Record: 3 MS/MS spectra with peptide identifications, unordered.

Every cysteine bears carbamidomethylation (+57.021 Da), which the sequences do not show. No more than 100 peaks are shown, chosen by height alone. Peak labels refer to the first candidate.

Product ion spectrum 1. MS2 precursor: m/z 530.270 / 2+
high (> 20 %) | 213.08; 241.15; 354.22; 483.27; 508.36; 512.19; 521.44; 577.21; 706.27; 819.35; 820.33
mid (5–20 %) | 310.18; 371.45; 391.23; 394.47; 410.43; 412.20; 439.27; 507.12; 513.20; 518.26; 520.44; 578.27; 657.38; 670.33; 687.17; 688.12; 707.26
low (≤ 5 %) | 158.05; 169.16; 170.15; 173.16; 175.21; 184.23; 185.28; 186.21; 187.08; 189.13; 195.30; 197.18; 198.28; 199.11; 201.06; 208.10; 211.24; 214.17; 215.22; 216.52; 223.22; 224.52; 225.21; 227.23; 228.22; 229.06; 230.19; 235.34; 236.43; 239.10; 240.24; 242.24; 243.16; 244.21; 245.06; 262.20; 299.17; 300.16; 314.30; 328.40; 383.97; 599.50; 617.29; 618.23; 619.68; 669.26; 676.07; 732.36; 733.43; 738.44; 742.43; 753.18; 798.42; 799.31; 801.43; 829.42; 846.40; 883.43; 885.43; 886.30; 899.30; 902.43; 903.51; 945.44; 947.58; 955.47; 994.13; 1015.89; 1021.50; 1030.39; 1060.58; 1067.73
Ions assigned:
- 213.08: b2-H2O
- 262.20: y2
- 300.16: a3
- 391.23: y3
- 512.19: a5
- 520.44: y4
- 521.44: precursor-H2O²⁺
- 669.26: b6
- 732.36: y6
- 798.42: b7
- 799.31: b7 iso1
Possible sequences:
* ETPLVEESR 90%

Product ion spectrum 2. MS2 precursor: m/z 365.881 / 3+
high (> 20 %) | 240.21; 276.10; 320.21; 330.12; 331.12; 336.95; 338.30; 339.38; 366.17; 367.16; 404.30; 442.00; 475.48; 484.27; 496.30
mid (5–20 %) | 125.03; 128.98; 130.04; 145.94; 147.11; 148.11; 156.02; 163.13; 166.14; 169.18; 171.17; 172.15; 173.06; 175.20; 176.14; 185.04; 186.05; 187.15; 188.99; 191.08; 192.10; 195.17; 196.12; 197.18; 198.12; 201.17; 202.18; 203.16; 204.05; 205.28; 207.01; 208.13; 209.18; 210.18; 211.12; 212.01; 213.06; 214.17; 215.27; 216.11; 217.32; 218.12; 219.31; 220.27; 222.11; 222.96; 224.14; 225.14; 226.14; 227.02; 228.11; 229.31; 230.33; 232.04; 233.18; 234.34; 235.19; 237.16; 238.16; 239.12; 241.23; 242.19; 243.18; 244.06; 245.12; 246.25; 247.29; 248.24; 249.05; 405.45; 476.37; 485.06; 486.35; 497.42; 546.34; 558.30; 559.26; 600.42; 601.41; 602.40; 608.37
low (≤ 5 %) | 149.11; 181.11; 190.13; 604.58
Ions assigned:
- 147.11: y1
- 276.10: y2
- 404.30: y3
- 405.45: y3 iso1
- 475.48: b9²⁺
- 484.27: y8²⁺
- 486.35: y4-NH3
- 496.30: b5
- 497.42: b5 iso1
- 600.42: y5
Possible sequences:
* GARPNPVKEK 95%

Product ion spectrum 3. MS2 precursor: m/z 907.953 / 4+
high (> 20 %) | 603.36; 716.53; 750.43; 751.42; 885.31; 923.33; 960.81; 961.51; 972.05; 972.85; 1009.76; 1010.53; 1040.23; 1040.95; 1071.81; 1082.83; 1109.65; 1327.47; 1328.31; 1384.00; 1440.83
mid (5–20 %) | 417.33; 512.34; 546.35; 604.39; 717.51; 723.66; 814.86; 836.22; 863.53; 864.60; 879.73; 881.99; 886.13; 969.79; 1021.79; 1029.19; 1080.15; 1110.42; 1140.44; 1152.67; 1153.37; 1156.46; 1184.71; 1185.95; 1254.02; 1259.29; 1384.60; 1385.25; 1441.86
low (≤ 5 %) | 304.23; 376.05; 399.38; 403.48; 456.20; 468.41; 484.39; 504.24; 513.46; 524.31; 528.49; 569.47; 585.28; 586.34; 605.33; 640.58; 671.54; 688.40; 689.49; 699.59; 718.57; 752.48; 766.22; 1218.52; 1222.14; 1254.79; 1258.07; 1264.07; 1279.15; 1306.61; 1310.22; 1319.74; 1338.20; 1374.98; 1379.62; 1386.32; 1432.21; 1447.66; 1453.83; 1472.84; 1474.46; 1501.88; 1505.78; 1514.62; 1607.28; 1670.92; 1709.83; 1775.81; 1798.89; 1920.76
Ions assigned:
- 304.23: y2
- 417.33: y3
- 512.34: b4
- 513.46: b4 iso1
- 528.49: y4-H2O
- 546.35: y4
- 586.34: y5-NH3
- 603.36: y5
- 604.39: y5 iso1
- 688.40: a6
- 716.53: b6
- 717.51: b6 iso1
- 723.66: y12²⁺
- 750.43: y6
- 751.42: y6 iso1
- 863.53: y7
- 864.60: y7 iso1
- 972.05: y25³⁺
- 1040.23: y27³⁺
- 1082.83: b10
- 1218.52: b21²⁺
- 1254.02: b22²⁺
- 1327.47: b23²⁺
- 1384.00: b24²⁺
Possible sequences:
* VLWIGFPPTATQCNDEQILHNAM(ox)ILFGEIER 98%

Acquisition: Organism: Arabidopsis thaliana. For digestion, trypsin was used. The data come from LTQ Orbitrap Velos. Fragment masses are of low resolution, good to about 0.5 m/z.